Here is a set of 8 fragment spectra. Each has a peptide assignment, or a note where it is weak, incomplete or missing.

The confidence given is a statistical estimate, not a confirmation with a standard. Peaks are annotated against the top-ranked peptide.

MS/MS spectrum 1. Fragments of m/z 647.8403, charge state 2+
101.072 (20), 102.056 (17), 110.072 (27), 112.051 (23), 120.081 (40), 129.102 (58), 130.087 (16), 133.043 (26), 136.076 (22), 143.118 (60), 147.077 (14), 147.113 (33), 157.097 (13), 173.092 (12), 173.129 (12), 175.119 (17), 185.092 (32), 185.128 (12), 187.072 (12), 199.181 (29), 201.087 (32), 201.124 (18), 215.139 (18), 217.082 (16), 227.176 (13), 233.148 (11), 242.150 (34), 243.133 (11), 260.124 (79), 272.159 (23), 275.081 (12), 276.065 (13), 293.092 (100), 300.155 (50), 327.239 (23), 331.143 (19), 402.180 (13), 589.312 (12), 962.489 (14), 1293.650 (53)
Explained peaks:
- 260.124: y3 +PSG
- 589.312: b5-NH3
- 101.072: a1
- 110.072: imm(H)
Putative peptide: QVQHILASASPSG
Probability correct: 45%
Other candidates: another sequence or form (prob. 55%)
Observed mass: 1293.666 Da

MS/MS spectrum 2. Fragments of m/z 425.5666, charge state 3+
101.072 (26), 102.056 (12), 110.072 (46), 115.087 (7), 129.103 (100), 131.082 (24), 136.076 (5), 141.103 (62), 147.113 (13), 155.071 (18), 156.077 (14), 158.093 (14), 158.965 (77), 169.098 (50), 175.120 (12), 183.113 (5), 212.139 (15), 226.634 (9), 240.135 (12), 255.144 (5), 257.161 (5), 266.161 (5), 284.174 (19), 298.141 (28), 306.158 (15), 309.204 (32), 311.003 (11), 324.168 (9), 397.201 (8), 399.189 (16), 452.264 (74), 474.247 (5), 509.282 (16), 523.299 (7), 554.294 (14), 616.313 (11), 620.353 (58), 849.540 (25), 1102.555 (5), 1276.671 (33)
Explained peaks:
- 147.113: y1 +K
- 284.174: y2 +H
- 452.264: y4 +PA
- 226.634: y4 2+
- 523.299: y5 +A
- 620.353: y6 +P
- 257.161: b2 +(cam)-AK
- 554.294: b5 +PAE
- 129.103: y1-H2O
- 266.161: y2-H2O
- 240.135: b2-NH3
- 169.098: b3-NH3 2+
- 101.072: a1
- 298.141: internal PAE
- 306.158: internal PAH
- 399.189: internal PAET
- 474.247: internal PAPAH
- 102.056: imm(E)
- 110.072: imm(H)
Putative peptide: (cam)-AKPAETPAPAHK
Probability correct: 60%
Other candidates: AK(cam)PAETPAPAHK (prob. 15%); another sequence or form (prob. 25%)
These differ only in where the modification sits.
Observed mass: 1273.678 Da

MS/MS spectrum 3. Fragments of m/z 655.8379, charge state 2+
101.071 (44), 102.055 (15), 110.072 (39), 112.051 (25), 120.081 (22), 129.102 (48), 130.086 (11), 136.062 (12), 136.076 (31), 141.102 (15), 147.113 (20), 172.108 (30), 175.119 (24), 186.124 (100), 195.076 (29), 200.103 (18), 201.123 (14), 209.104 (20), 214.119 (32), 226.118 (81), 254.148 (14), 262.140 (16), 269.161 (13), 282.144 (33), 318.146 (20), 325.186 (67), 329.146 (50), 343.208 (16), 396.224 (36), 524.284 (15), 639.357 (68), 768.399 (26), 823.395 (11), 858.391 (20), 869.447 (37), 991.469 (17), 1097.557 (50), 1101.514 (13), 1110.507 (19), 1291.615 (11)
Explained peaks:
- 175.119: y1 +R
- 343.208: y3 +PA
- 639.357: y6 +PAQ
- 768.399: y7 +E
- 869.447: y8 +T
- 1097.557: y10 +DL
- 214.119: b2 +(cam)-GV
- 329.146: b3 +D
- 186.124: a2
- 101.071: imm(Q)
- 102.055: imm(E)
Putative peptide: (cam)-GVDLTEPAQPAR
Probability correct: 65%
Other candidates: another sequence or form (prob. 35%)
Observed mass: 1309.661 Da

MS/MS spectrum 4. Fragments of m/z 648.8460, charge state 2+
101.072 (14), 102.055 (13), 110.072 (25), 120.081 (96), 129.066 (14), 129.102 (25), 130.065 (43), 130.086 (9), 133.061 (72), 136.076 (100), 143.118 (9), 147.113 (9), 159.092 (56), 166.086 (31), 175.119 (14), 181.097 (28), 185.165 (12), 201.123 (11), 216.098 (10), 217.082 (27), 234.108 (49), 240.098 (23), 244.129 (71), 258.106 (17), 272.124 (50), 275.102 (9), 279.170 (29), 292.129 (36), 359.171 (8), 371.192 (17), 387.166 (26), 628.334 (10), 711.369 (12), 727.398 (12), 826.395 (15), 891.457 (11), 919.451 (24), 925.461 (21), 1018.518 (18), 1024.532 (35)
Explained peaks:
- 166.086: y1 +F
- 279.170: y2 +L
- 292.129: b2 +YQ
- 919.451: b8
- 1018.518: b9 +V
- 275.102: b2-NH3
- 891.457: a8
- 272.124: internal DGV
- 371.192: internal DGVV
- 101.072: imm(Q)
- 120.081: imm(F)
- 136.076: imm(Y)
Putative peptide: YQLDKDGVVLF
Probability correct: 70%
Other candidates: another sequence or form (prob. 30%)
Observed mass: 1295.677 Da

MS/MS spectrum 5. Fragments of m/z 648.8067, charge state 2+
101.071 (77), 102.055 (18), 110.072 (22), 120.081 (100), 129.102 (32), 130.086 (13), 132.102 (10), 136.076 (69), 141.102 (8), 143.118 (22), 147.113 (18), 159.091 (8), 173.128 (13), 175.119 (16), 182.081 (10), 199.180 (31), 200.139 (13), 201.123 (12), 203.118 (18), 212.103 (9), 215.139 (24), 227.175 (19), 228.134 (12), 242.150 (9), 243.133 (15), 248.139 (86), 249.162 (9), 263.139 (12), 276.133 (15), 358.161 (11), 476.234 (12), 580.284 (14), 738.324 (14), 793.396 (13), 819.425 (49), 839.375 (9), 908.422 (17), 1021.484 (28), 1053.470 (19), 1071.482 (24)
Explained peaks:
- 147.113: y1 +K
- 476.234: y4 +EAE
- 819.425: y7 +PFV
- 1021.484: y9 +SD
- 276.133: b2 +(cam)-AF
- 129.102: y1-H2O
- 130.086: y1-NH3
- 101.071: a1
- 248.139: a2
- 102.055: imm(E)
- 120.081: imm(F)
Putative peptide: (cam)-AFSDPFVEAEK
Probability correct: 35%
Other candidates: another sequence or form (prob. 65%)
Observed mass: 1295.599 Da

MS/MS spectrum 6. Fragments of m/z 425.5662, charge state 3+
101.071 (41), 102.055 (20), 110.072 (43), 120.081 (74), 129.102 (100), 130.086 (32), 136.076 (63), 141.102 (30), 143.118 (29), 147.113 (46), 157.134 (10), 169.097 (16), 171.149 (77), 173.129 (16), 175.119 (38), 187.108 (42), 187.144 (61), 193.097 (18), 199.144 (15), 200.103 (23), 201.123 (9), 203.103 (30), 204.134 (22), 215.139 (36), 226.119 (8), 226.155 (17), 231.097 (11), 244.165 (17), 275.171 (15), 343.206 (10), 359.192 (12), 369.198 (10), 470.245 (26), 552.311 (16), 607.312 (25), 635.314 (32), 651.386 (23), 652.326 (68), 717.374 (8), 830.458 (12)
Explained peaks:
- 147.113: y1 +K
- 244.165: y2 +P
- 717.374: y6
- 359.192: y6 2+
- 830.458: y7 +I
- 231.097: b2 +TE
- 129.102: y1-H2O
- 130.086: y1-NH3
- 226.155: y2-H2O
- 203.103: a2
- 102.055: imm(E)
Putative peptide: TETIIETDKPK
Probability correct: 90%
Mass error: +0.2 ppm; Explained intensity: 25%; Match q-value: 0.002; Source protein: Coatomer subunit delta (Arcn1, Q5XJY5); Observed mass: 1273.677 Da

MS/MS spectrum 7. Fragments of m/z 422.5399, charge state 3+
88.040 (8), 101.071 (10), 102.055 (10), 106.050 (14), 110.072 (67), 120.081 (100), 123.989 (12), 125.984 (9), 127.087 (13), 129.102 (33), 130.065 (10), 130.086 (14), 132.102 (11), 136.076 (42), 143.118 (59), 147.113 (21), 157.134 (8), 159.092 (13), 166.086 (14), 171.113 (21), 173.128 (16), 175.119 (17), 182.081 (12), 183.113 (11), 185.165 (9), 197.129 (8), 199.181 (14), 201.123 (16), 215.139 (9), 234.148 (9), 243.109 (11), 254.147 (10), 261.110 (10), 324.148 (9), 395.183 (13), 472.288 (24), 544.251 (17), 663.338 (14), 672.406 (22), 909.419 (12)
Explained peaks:
- 106.050: y1 +S
- 243.109: y2 +H
- 544.251: y5 +PFG
- 909.419: y8 +HID
- 171.113: b2 +VA
- 88.040: y1-H2O
- 143.118: a2
- 324.148: internal WH
- 395.183: internal AWH
- 110.072: imm(H)
- 120.081: imm(F)
- 159.092: imm(W)
Putative peptide: VAWHIDPFGHS
Probability correct: 65%
Other candidates: another sequence or form (prob. 35%)
Observed mass: 1264.598 Da

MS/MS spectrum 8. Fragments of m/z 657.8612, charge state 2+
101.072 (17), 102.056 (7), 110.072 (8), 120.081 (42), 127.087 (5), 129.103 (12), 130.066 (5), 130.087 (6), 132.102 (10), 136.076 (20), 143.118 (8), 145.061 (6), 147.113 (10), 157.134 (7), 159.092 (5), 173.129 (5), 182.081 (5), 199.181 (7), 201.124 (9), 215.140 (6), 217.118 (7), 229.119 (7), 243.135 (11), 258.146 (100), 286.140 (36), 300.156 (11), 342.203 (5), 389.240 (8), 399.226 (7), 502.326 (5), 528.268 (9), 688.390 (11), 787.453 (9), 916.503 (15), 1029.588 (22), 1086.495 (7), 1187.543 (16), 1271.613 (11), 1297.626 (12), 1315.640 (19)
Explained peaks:
- 147.113: y1 +K
- 389.240: y3 +LE
- 502.326: y4 +I
- 688.390: y6 +AD
- 787.453: y7 +V
- 916.503: y8 +E
- 1029.588: y9 +L
- 286.140: b2 +(cam)-DL
- 399.226: b3 +L
- 528.268: b4 +E
- 129.103: y1-H2O
- 130.087: y1-NH3
- 145.061: a1
- 258.146: a2
- 201.124: internal EV-CO
- 215.140: internal LE-CO
- 229.119: internal EV
- 243.135: internal LE
- 300.156: internal EVA
- 342.203: internal LEV
- 102.056: imm(E)
Putative peptide: (cam)-DLLEVADILEK
Probability correct: 60%
Other candidates: D(cam)LLEVADILEK (prob. 15%); another sequence or form (prob. 25%)
These differ only in where the modification sits.
Observed mass: 1313.708 Da

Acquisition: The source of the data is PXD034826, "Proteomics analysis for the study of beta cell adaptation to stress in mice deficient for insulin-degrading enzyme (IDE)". Organism: Mus musculus. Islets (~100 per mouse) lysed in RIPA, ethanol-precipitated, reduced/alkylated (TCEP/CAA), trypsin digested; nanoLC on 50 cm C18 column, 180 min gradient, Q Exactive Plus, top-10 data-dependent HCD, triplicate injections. Proteolysis was carried out with trypsin. Note that fragments of known charge are reported as if singly charged.